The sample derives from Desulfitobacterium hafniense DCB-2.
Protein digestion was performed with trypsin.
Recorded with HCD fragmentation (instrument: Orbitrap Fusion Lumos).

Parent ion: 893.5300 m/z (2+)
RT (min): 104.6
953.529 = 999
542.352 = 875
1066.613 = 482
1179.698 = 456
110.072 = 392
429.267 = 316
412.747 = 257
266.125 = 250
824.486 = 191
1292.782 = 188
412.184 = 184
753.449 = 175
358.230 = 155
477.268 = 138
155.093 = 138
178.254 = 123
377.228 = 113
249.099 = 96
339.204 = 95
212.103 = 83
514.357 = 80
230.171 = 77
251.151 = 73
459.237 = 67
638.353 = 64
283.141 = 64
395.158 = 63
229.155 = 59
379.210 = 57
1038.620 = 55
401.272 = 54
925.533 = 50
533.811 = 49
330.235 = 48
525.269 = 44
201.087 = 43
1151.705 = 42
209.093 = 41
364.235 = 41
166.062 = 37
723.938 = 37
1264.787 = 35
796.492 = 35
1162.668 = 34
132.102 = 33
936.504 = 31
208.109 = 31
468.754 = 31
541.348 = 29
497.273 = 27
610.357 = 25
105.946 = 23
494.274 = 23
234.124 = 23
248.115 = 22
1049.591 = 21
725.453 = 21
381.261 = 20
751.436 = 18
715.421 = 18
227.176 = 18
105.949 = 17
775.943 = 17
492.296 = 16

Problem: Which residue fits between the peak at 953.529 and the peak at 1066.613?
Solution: Subtraction gives 113.084, which matches the residue mass of leucine or isoleucine (L/I) (113.084).

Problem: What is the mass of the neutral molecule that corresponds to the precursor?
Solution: 1785.045 Da = 2 × (m/z − 1.00728).

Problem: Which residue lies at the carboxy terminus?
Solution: Residue: leucine or isoleucine (L/I).

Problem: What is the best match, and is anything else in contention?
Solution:
* [TMT6plex]-QALPNAEILIHQPL (prob. 99%)

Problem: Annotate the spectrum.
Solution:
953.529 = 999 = b7
542.352 = 875 = b3
1066.613 = 482 = b8
1179.698 = 456 = b9
110.072 = 392 = immonium H
429.267 = 316 = b2
412.747 = 257 = n/a
266.125 = 250 = internal HQ
824.486 = 191 = b6
1292.782 = 188 = b10
412.184 = 184 = internal PNAE
753.449 = 175 = b5
358.230 = 155 = b1
477.268 = 138 = n/a
155.093 = 138 = n/a
178.254 = 123 = n/a
377.228 = 113 = n/a
249.099 = 96 = n/a
339.204 = 95 = y3-H2O
212.103 = 83 = internal PN
514.357 = 80 = a3
230.171 = 77 = cleaved tag
251.151 = 73 = internal IH
459.237 = 67 = n/a
638.353 = 64 = internal PNAEIL
283.141 = 64 = internal PNA
395.158 = 63 = n/a
229.155 = 59 = y2
379.210 = 57 = internal IHQ
1038.620 = 55 = a8
401.272 = 54 = a2
925.533 = 50 = a7
533.811 = 49 = n/a
330.235 = 48 = a1
525.269 = 44 = internal PNAEI
201.087 = 43 = internal AE
1151.705 = 42 = a9
209.093 = 41 = n/a
364.235 = 41 = internal LIH
166.062 = 37 = n/a
723.938 = 37 = n/a
1264.787 = 35 = a10
796.492 = 35 = a6
1162.668 = 34 = b9-NH3
132.102 = 33 = y1
936.504 = 31 = b7-NH3
208.109 = 31 = n/a
468.754 = 31 = n/a
541.348 = 29 = n/a
497.273 = 27 = n/a
610.357 = 25 = n/a
105.946 = 23 = n/a
494.274 = 23 = y4
234.124 = 23 = n/a
248.115 = 22 = n/a
1049.591 = 21 = b8-NH3
725.453 = 21 = a5
381.261 = 20 = n/a
751.436 = 18 = n/a
715.421 = 18 = b11++
227.176 = 18 = internal IL
105.949 = 17 = n/a
775.943 = 17 = n/a
492.296 = 16 = internal LIHQ